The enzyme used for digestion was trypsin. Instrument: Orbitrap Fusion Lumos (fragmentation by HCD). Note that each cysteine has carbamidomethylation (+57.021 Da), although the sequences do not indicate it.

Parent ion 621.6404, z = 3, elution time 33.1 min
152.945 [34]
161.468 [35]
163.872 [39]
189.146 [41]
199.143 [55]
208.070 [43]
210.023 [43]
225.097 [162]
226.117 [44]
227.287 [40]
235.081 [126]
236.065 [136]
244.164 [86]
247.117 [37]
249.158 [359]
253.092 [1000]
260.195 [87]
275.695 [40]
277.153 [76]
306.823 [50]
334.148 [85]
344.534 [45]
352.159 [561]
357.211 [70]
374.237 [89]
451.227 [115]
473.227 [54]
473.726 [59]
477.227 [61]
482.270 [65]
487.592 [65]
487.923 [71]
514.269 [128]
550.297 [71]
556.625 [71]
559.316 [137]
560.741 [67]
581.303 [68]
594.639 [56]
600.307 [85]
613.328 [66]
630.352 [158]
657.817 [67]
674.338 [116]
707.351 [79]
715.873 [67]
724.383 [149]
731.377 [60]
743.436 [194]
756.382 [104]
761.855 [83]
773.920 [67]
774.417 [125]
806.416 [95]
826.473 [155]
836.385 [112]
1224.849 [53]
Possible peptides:
  DHVVVDGNHM[Oxidation]LAGQNLK | 95%
Modifications: oxidation on M10
Formula: C78H127N25O26S
Backbone bonds with an ion: 10 of 16
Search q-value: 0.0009
Neutral mass: 1861.899 Da
Cleavage: one end was not made by the enzyme
Residues whose order the peaks leave open: D1-H2, D6-N8, H9-M10, G13-Q14, L16-K17
Interpreted peaks: int. VV at 199.14, a2+ at 225.10, b4++ at 226.12, b2-H2O+ at 235.08, b2+ at 253.09, y2+ at 260.20, b3-H2O+ at 334.15, b3+ at 352.16, y3-NH3+ at 357.21, y3+ at 374.24, b4+ at 451.23, y9-CH4SO++ at 482.27, y9++ at 514.27, b5+ at 550.30, y5+ at 559.32, b10++ at 560.74, precursor-CH4SO+++ at 600.31, y6-NH3+ at 613.33, y6+ at 630.35, y14-CH4SO++ at 724.38, y7+ at 743.44, y14++ at 756.38, y8-CH4SO+ at 826.47, b8+ at 836.39